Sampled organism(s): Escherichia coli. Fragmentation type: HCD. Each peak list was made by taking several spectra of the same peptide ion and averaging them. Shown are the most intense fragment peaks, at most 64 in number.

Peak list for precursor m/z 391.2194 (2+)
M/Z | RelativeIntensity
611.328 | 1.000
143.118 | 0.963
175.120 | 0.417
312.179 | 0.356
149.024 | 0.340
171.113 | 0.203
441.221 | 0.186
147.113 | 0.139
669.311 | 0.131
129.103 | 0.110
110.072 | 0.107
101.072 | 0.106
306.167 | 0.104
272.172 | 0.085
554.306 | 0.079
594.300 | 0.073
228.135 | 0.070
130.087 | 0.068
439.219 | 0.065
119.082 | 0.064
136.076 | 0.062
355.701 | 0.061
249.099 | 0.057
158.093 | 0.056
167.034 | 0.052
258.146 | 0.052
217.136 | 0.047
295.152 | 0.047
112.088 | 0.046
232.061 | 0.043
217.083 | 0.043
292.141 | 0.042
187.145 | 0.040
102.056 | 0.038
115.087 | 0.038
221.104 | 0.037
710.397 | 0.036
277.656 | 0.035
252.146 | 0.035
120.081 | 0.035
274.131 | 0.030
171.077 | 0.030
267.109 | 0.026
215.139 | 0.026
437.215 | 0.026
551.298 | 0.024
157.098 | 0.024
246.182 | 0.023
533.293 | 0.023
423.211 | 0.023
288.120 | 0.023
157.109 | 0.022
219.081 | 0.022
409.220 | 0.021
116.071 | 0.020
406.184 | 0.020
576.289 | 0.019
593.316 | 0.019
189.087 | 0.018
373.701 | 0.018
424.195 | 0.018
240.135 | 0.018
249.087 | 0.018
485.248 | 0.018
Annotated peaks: 611.328: y5, 143.118: a2, 175.120: y1, 312.179: y2, 171.113: b2, 441.221: y3, 129.103: int. VG-CO, 110.072: immonium H, 306.167: y5^2, 554.306: y4, 594.300: y5-NH3, 228.135: b3, 355.701: y6^2, 249.099: int. EH-H2O, 158.093: y1-NH3, 295.152: y2-NH3, 112.088: immonium R-NH3, 102.056: immonium E, 710.397: y6, 277.656: y4^2, 267.109: int. EH, 437.215: int. GLEH, 157.098: int. VG, 423.211: y3-H2O, 157.109: y1-H2O, 593.316: y5-H2O, 424.195: y3-NH3
Possible peptides:
  AVGLEHR: 0.99
Explained intensity: 69%